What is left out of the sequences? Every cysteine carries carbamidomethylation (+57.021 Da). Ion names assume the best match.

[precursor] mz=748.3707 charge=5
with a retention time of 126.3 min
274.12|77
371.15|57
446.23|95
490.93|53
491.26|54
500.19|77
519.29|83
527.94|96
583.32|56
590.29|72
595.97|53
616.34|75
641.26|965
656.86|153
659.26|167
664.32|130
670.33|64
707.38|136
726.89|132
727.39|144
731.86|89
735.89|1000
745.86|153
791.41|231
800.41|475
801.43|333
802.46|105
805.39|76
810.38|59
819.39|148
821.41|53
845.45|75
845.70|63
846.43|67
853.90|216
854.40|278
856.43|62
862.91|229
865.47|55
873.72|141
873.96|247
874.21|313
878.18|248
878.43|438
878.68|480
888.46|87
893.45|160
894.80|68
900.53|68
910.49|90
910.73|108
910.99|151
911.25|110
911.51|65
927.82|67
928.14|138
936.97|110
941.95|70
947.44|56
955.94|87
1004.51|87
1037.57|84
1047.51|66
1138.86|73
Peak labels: y4 (446.23) | y6 (616.34) | y9 (900.53) | y10 (1037.57) | y10++ (519.29) | y11++ (583.32) | y12++ (656.86) | y13++ (707.38) | y14++ (735.89) | y14+++ (490.93) | y15++ (800.41) | y16++ (893.45) | y16+++ (595.97) | y17++ (936.97) | y22+++ (856.43) | y14-H2O++ (726.89) | y14-NH3++ (727.39) | y15-H2O++ (791.41) | int PGSE (371.15) | y14+++ 13C (491.26)
Proposed peptide: LDPGSEETQTLVREYFSWEGTFQHVGKAVNQGK
Assignment confidence: 0.90
Molecular formula: C166H249N45O54
Precursor mass error: +1.3 ppm
Explained intensity: 32%
Cleavages seen: 12 of 32
Protein: Elongation factor 1-gamma (Eef1g, Q9D8N0)
Precursor neutral mass: 3736.817 Da

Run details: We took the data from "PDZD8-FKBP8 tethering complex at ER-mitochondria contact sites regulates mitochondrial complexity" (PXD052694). Sample from Mus musculus. The sample: strain: Neuro2a; material: cells; genotype: Pdzd8-V5-TurboID knock-in; treatment: biotin; dose: 50 µM; time: 30 min; medium: DMEM complete; extract: streptavidin-enriched biotinylated peptides. The protein sample was treated with trypsin for digestion. Spectra were acquired on Q Exactive.